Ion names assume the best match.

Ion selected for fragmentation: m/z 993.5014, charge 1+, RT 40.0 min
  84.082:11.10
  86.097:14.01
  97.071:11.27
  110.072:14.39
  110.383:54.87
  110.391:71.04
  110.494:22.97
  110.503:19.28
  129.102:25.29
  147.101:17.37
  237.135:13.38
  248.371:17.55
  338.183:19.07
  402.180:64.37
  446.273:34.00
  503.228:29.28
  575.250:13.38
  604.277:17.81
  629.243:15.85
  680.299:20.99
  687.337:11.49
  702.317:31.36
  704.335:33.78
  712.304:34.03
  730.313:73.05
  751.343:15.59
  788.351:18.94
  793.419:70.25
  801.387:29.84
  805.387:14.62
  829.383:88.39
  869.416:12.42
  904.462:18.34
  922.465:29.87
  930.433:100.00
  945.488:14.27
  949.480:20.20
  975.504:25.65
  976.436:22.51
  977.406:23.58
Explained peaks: 446.273 y4, 793.419 y7, 922.465 y8, 704.335 b6, 805.387 b7, 904.462 b8, 788.351 b7-NH3, 975.504 p-H2O
Suggested sequence: AEFAERTVA (very high)
Chemical formula: C43H68N12O15 | Monoisotopic mass: 992.4927 Da | Precursor mass error: +1.4 ppm | Intensity explained: 21% | Protein match: Tropomyosin alpha-4 chain (TPM4, P67936) | Location: 203-211 | Neutral mass: 992.494 Da | Residues whose order the peaks leave open: F3-E5
Likely interfering peptide: NEFTTHVM(+15.99) (1+), giving 402.180 y3, 503.228 y4, 604.277 y5, 730.313 b6, 751.343 y6, 829.383 b7

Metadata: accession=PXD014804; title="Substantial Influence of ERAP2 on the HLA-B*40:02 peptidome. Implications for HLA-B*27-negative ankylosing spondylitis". Sample species: Homo sapiens. Recorded for this sample: strain: HMy2.C1R transfected with HLA-B*40:02; material: B lymphoblastoid cells; extract: HLA class I-bound peptides (W6/32 immunoaffinity, acid elution). Enzyme: none (no digestion step). The fragmentation method was HCD, and the measurements were made on Q Exactive.